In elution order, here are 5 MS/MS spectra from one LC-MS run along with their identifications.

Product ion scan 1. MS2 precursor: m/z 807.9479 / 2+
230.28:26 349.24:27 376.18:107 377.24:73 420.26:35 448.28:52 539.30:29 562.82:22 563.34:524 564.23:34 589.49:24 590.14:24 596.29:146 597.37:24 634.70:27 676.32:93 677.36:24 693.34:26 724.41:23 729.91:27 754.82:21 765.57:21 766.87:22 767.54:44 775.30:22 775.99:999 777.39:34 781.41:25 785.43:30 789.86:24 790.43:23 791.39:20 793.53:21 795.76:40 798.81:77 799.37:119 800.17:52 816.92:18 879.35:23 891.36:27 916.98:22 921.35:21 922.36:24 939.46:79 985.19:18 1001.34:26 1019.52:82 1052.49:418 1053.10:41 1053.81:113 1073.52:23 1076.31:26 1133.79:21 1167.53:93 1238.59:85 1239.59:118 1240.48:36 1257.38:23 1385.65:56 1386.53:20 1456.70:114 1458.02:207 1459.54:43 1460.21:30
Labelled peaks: {"563.34": "b3", "1052.49": "y7", "596.29": "y3", "1239.59": "b9", "376.18": "y1", "676.32": "b4", "1167.53": "y8", "1238.59": "y9", "1019.52": "b7", "939.46": "y6", "448.28": "b2", "1240.48": "b9 isotope", "420.26": "a2", "564.23": "b3 isotope", "539.30": "y2", "891.36": "b6", "349.24": "a1", "597.37": "y3 isotope", "677.36": "b4 isotope", "922.36": "y6-NH3", "724.41": "y4", "793.53": "y5-H2O"}
Top candidate: (tmt)-FADLQSQGYK(tmt)
Match confidence: 0.98
PTMs: a TMT 6/10/11-plex tag on the N-terminus and a TMT 6/10/11-plex tag on K10 | Error: -0.4 ppm | Matched intensity: 44% | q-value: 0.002

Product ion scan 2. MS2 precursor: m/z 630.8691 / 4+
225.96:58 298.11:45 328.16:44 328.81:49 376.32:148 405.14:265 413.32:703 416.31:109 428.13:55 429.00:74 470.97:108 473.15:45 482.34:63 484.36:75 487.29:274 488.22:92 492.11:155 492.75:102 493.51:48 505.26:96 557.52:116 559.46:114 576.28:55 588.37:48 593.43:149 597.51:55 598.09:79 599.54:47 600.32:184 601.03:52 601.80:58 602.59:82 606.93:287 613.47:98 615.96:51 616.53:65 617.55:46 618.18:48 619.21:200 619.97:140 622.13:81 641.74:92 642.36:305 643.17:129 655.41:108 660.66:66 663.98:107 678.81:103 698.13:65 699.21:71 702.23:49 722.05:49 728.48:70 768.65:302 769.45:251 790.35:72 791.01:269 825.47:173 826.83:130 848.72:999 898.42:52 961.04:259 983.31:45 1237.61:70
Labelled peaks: {"848.72": "b12++", "413.32": "y7++", "642.36": "b8++", "606.93": "b7++", "487.29": "y4", "791.01": "b11++", "961.04": "b14++", "619.21": "y11++", "600.32": "y5", "825.47": "y7", "416.31": "y3", "655.41": "b4", "470.97": "y8++", "488.22": "y4 isotope", "1237.61": "y11", "728.48": "y6"}
Top candidate: (tmt)-IIQAAEK(tmt)APAEDPQIAQLR
Match confidence: 0.99
PTMs: a TMT 6/10/11-plex tag on the N-terminus and a TMT 6/10/11-plex tag on K7 | Error: -0.2 ppm | Matched intensity: 50% | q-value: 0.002

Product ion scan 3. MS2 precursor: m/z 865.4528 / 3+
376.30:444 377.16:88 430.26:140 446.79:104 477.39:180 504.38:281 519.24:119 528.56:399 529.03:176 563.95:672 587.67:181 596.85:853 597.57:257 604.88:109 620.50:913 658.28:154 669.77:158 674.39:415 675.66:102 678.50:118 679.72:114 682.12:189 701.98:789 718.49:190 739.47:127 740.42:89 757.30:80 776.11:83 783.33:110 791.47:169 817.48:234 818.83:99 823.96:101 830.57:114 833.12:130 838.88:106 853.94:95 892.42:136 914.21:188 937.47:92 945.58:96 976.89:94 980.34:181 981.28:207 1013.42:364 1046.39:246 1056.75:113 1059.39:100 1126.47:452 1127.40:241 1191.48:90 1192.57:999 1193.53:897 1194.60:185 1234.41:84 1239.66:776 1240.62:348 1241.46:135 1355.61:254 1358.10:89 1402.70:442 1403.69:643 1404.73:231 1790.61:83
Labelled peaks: {"1192.57": "y8", "620.50": "b9++", "1193.53": "y8 isotope", "596.85": "y8++", "701.98": "b10++", "1239.66": "b9", "563.95": "b8++", "1126.47": "b8", "376.30": "y1", "1402.70": "b10", "674.39": "y4", "1240.62": "b9 isotope", "504.38": "y2", "1355.61": "y9", "1046.39": "b16++", "1127.40": "b8 isotope", "430.26": "b2", "892.42": "b6", "678.50": "y9++", "377.16": "y1 isotope"}
Top candidate: (tmt)-SIPSDYYAIYPEYEGLQK(tmt)
Match confidence: 0.90
PTMs: a TMT 6/10/11-plex tag on the N-terminus and a TMT 6/10/11-plex tag on K18 | Error: +0.3 ppm | Matched intensity: 58% | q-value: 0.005

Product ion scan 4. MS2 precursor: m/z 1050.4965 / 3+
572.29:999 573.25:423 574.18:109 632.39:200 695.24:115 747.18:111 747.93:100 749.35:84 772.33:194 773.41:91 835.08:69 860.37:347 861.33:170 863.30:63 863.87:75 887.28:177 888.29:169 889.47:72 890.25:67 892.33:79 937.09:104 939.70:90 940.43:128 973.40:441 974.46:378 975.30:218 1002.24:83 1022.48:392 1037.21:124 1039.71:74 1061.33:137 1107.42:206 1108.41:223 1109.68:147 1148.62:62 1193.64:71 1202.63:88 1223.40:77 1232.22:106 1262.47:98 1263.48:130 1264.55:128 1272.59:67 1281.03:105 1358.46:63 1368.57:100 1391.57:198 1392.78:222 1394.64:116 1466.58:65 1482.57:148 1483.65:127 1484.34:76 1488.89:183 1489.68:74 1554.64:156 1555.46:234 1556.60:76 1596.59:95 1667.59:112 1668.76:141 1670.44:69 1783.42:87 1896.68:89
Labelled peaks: {"572.29": "y4", "973.40": "b7", "573.25": "y4 isotope", "1022.48": "b16++", "860.37": "b6", "1107.42": "y9", "632.39": "b4", "1391.57": "b11", "772.33": "y6", "887.28": "y7", "861.33": "b6 isotope", "1554.64": "b12", "1482.57": "y12", "1668.76": "b13 isotope", "1483.65": "y12 isotope", "1667.59": "b13", "747.18": "b5", "1368.57": "y11", "1262.47": "b10", "773.41": "y6 isotope", "1002.24": "y16++"}
Top candidate: (tmt)-GMVDDILSSDEYLNNFGYDTVPYHR
Match confidence: 0.99
PTMs: a TMT 6/10/11-plex tag on the N-terminus | Error: +0.8 ppm | Matched intensity: 50% | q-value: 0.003

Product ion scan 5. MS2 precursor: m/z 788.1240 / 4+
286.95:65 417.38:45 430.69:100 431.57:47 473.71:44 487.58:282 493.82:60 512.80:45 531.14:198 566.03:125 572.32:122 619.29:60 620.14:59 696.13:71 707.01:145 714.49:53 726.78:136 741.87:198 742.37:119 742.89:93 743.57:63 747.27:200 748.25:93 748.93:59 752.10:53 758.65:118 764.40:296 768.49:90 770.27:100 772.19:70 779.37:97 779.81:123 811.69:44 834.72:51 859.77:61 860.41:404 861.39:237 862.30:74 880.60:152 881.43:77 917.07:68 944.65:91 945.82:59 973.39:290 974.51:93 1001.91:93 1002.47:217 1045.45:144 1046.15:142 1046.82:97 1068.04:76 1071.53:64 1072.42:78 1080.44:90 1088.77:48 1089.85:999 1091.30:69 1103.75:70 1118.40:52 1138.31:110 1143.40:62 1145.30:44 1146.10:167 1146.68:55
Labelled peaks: {"860.41": "b6", "973.39": "b7", "861.39": "b6 isotope", "747.27": "b5", "741.87": "y12++", "1045.45": "y17++", "572.32": "y4", "974.51": "b7 isotope", "748.25": "b5 isotope", "1001.91": "y16++", "944.65": "y15++"}
Top candidate: (tmt)-GMVDDILSSDEYLNNFGYDTVPYHR
Match confidence: 0.90
PTMs: a TMT 6/10/11-plex tag on the N-terminus | Error: +0.6 ppm | Matched intensity: 25% | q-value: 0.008

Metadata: The material is from Paulinella chromatophora. Conditions of this sample: material: cells; channels: 10 differential centrifugation fractions plus whole cell lysate. The digestion used trypsin. The instrument was Orbitrap Fusion Lumos, and the fragmentation method was CID. Expect fragment mass errors of up to 0.5 m/z.